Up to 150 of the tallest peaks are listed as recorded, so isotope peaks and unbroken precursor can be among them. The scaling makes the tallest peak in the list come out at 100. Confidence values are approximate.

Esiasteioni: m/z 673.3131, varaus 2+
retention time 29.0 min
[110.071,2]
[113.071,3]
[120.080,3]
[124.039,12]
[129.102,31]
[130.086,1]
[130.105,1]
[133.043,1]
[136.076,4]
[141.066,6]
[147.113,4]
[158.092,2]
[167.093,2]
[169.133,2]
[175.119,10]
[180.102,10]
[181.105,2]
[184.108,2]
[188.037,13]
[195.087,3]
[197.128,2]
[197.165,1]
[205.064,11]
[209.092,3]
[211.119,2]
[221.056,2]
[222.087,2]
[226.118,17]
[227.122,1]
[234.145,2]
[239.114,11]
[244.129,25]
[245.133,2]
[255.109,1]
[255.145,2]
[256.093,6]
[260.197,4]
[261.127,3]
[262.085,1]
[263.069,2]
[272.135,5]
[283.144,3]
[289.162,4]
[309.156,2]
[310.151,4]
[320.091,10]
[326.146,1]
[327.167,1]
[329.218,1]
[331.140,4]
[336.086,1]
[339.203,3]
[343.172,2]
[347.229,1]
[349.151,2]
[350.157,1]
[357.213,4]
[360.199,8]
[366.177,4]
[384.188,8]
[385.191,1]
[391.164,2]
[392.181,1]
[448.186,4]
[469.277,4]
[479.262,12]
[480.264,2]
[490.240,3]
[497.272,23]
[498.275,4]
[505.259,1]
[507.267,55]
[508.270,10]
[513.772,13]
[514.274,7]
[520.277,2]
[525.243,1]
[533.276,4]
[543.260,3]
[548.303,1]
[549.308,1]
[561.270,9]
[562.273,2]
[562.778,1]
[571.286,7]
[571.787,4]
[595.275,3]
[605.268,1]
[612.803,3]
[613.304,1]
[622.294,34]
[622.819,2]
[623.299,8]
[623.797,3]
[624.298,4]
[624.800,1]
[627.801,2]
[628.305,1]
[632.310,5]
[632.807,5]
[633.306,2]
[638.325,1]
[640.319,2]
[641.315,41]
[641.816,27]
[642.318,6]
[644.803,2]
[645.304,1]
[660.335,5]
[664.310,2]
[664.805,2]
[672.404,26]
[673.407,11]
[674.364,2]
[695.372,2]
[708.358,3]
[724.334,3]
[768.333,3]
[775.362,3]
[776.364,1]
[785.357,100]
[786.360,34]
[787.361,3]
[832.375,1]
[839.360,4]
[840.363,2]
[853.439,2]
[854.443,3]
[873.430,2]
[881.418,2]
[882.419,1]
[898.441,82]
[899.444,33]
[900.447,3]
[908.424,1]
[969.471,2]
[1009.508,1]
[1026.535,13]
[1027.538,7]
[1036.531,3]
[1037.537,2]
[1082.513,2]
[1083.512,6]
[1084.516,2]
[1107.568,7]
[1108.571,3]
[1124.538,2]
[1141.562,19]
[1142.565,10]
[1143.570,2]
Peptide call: GM(ox)DKLYDFANR - high
Modified residues: oxidation on M2; Precursor mass error: -1.2 ppm; Matched intensity: 71%; Bond coverage: 10 of 10; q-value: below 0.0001; Stretches of unproven order: none
Ion assignments:
- 175.119: y1
- 289.162: y2
- 360.199: y3
- 507.267: y4
- 622.294: y5
- 785.357: y6
- 898.441: y7
- 1026.535: y8
- 513.772: y8(2+)
- 1141.562: y9
- 571.286: y9(2+)
- 644.803: y10(2+)
- 205.064: b2
- 320.091: b3
- 448.186: b4
- 561.270: b5
- 724.334: b6
- 839.360: b7
- 158.092: y1-NH3
- 272.135: y2-NH3
- 343.172: y3-NH3
- 490.240: y4-NH3
- 605.268: y5-NH3
- 768.333: y6-NH3
- 881.418: y7-NH3
- 1009.508: y8-NH3
- 505.259: y8-NH3(2+)
- 1124.538: y9-NH3
- 612.803: y10-CH4SO(2+)
- 141.066: b2-CH4SO
- 256.093: b3-CH4SO
- 384.188: b4-CH4SO
- 497.272: b5-CH4SO
- 543.260: b5-H2O
- 660.335: b6-CH4SO
- 775.362: b7-CH4SO
- 533.276: a5
- 641.315: prec-CH4SO(2+)
- 664.310: prec-H2O(2+)
- 664.805: prec-NH3(2+)
- 244.129: int(DK)
- 263.069: int(M(ox)D)
- 357.213: int(DKL)
- 391.164: int(M(ox)DK)
- 392.181: int(LYD)
- 520.277: int(DKLY)
- 120.080: F immonium
- 136.076: Y immonium
- 245.133: int(DK) 13C
- 385.191: b4-CH4SO 13C
- 498.275: b5-CH4SO 13C
- 508.270: y4 13C
- 514.274: y8(2+) 13C
- 562.273: b5 13C
- 571.787: y9(2+) 13C
- 613.304: y10-CH4SO(2+) 13C
- 623.299: y5 13C
- 624.298: y5 13C2
- 641.816: prec-CH4SO(2+) 13C
- 642.318: prec-CH4SO(2+) 13C2
- 645.304: y10(2+) 13C
- 776.364: b7-CH4SO 13C
- 786.360: y6 13C
- 787.361: y6 13C2
- 840.363: b7 13C
- 882.419: y7-NH3 13C
- 899.444: y7 13C
- 900.447: y7 13C2
- 1027.538: y8 13C
- 1142.565: y9 13C
- 1143.570: y9 13C2

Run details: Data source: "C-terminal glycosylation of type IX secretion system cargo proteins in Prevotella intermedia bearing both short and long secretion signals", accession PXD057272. This one is from Prevotella intermedia ATCC 25611 = DSM 20706. Experimental condition: strain: ATCC 25611; medium: brain-heart infusion and tryptic soy broth with hemin, vitamin K and cysteine; time: 24 h growth. Cleaved with trypsin. MS/MS acquired on Orbitrap Fusion Lumos.